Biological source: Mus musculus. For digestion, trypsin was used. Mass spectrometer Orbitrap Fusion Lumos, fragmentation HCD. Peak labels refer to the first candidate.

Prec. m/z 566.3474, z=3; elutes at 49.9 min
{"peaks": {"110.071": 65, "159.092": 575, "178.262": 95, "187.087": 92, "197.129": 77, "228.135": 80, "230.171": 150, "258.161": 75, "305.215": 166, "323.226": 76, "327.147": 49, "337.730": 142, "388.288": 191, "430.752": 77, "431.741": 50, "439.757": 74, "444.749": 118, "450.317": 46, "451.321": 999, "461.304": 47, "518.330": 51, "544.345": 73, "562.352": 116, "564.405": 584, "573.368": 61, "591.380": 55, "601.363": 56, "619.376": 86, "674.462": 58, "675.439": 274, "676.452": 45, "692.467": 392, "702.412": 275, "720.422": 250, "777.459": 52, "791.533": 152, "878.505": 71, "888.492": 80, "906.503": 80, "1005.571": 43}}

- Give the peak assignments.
  451.321 y1
564.405 y2
692.467 y3
791.533 y4
562.352 b2
619.376 b3
720.422 b4
906.503 b5
1005.571 b6
675.439 y3-NH3
544.345 b2-H2O
601.363 b3-H2O
702.412 b4-H2O
888.492 b5-H2O
444.749 b5-H2O^2+
591.380 a3
878.505 a5
228.135 int. VQ
777.459 int. K[TMTpro]GTW
159.092 imm W
305.215 intact tag

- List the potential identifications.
  * EK[TMTpro]GTWVQLK[TMTpro] - near certain